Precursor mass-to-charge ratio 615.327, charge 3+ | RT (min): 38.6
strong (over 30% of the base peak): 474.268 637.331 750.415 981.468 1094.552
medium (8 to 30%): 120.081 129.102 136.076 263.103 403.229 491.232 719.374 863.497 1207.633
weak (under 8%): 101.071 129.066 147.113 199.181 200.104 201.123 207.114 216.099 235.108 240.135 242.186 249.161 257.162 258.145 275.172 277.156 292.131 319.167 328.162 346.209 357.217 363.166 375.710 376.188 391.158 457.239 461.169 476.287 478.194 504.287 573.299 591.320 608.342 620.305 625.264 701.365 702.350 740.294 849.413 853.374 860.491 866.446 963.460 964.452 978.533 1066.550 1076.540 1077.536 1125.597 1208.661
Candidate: KLDFSQFDLIYAGAQK [very strong, 99%]
Elemental formula: C86H130N20O25 | Share of listed intensity explained: 94% | Bonds covered: 14 of 15 | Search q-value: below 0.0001 | From protein: Phosphoserine aminotransferase (serC, F0RCS5) | Location: 176-191 | Precursor neutral mass: 1842.959 Da
Explained peaks: [(101.071, "imm. Q"), (120.081, "imm. F"), (129.066, "internal-AG"), (129.102, "y1-H2O"), (136.076, "imm. Y"), (147.113, "y1"), (200.104, "internal-AQ"), (207.114, "internal-FS-CO"), (216.099, "internal-SQ"), (235.108, "internal-FS"), (242.186, "b2"), (249.161, "internal-IY-CO"), (257.162, "y2-H2O"), (258.145, "y2-NH3"), (263.103, "internal-DF"), (275.172, "y2"), (277.156, "internal-IY"), (292.131, "internal-YAG"), (319.167, "y6 2+"), (328.162, "internal-AGAQ"), (346.209, "y3"), (357.217, "b3"), (363.166, "internal-FSQ"), (375.710, "y7 2+"), (376.188, "internal-LDF"), (403.229, "y4"), (457.239, "y5-NH3"), (474.268, "y5"), (476.287, "a4"), (478.194, "internal-DFSQ"), (491.232, "b8 2+"), (504.287, "b4"), (573.299, "b5-H2O"), (591.320, "b5"), (620.305, "y6-NH3"), (637.331, "y6"), (701.365, "b6-H2O"), (702.350, "b6-NH3"), (719.374, "b6"), (750.415, "y7"), (849.413, "b7-NH3"), (863.497, "y8"), (866.446, "b7"), (963.460, "b8-H2O"), (964.452, "b8-NH3"), (978.533, "y9"), (981.468, "b8"), (1076.540, "b9-H2O"), (1077.536, "b9-NH3"), (1094.552, "b9"), (1125.597, "y10"), (1207.633, "b10")]

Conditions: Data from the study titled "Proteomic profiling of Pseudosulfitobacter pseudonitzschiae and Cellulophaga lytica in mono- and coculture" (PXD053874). Species listed for the study: Cellulophaga lytica and Pseudosulfitobacter pseudonitzschiae. Experimental condition: material: cells from agar colonies; medium: RMAR agar (1.2% agar). Enzyme used for proteolysis: trypsin. MS instrument: Orbitrap Exploris 480 | fragmentation: HCD.